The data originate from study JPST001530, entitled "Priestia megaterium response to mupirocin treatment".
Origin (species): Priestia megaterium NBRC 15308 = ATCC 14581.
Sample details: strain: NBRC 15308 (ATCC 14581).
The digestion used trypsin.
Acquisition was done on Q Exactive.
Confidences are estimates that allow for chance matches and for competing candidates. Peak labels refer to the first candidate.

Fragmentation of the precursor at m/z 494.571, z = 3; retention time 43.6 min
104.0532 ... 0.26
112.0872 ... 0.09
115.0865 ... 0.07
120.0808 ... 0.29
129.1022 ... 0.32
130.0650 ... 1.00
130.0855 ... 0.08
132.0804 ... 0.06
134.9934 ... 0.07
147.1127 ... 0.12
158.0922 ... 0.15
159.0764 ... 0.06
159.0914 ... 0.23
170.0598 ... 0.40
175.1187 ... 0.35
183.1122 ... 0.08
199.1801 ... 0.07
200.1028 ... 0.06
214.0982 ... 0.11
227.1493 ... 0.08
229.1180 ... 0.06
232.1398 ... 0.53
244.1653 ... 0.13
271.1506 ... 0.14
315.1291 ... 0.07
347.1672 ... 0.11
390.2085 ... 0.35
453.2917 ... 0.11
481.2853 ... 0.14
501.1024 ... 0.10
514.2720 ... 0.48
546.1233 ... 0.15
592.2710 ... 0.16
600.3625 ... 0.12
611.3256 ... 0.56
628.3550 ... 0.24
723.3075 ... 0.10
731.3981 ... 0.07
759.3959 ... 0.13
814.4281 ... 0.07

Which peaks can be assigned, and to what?
ion	m/z
y1	175.12
y4	390.21
y6	592.27
y7	723.31
b2	271.15
b4	481.29
b5	628.36
b6	759.40
y1-NH3	158.09
b4-H2O++	232.14
b5-NH3	611.33
a4	453.29
a5	600.36
a6	731.40
imm M	104.05
imm R-NH3	112.09
imm F	120.08

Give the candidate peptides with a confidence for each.
RNPIFMMSDSGAR
Chance of being right: 99%

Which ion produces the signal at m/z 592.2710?
The signal at m/z 592.2710 is annotated y6: the last 6 residues (SDSGAR), charge 1+.